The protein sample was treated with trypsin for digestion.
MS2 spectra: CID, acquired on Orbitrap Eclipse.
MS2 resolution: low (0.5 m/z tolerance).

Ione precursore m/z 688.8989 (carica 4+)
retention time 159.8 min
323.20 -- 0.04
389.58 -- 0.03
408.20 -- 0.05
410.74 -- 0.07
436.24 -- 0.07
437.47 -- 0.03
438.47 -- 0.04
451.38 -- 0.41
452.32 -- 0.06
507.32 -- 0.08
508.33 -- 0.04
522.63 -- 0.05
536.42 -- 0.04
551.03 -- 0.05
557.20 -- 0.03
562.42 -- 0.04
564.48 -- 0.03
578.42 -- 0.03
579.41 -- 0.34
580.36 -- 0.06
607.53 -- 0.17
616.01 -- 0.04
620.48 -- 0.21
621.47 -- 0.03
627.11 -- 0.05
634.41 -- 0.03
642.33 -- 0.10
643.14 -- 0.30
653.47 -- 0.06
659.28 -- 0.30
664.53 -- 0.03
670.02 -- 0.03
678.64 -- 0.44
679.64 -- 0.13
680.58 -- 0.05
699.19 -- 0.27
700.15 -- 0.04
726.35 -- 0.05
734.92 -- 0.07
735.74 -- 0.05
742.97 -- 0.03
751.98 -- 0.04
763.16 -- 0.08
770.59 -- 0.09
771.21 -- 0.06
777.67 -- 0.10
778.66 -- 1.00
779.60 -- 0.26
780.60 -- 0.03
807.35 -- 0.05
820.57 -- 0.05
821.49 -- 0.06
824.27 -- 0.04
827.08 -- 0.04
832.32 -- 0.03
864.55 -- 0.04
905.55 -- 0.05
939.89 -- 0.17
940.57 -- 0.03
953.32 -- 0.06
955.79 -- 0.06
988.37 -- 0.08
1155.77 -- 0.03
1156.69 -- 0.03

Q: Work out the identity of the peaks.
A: {"451.38": "y1 +K[+304.2071]", "579.41": "y2 +Q", "820.57": "y4 +QL", "678.64": "y8++", "770.59": "y10++ +AL", "827.08": "y11++ +I", "939.89": "y13++ +PQ", "988.37": "y14++ +P", "778.66": "b4", "607.53": "b8++", "643.14": "b9++ +A", "580.36": "y2 isotope", "779.60": "b4 isotope"}

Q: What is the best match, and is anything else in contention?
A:
1) [+304.2071]-FINVPPQIALPM[+15.9949]YQQLQK[+304.2071] | high

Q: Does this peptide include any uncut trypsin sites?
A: No, none.

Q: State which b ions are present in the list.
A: b4, b8 and b9.

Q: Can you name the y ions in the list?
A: y1, y2, y4, y8, y10, y11, y13 and y14.

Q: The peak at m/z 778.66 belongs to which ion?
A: What appears at m/z 778.66 is b4, namely the first 4 residues (FINV), charge 1+.